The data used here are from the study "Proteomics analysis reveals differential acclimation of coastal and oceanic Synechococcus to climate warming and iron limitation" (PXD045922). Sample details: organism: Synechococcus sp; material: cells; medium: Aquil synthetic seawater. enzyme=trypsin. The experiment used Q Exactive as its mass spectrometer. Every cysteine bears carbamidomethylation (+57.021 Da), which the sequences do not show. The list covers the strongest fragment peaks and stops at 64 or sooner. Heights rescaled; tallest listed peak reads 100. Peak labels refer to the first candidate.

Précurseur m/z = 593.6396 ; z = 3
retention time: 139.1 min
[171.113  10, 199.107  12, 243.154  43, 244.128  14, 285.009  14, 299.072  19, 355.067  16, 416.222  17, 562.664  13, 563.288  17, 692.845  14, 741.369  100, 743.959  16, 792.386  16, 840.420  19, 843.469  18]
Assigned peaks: y4 (416.222), y5 (563.288), y13 2+ (692.845), y14 2+ (741.369), y16 2+ (840.420), int. AV (171.113), int. PT (199.107)
Best match: VPTPNVSAVDLTFGPSR and a sodium ion in place of a proton (+21.982 Da), position not fixed by the fragments, probability 40%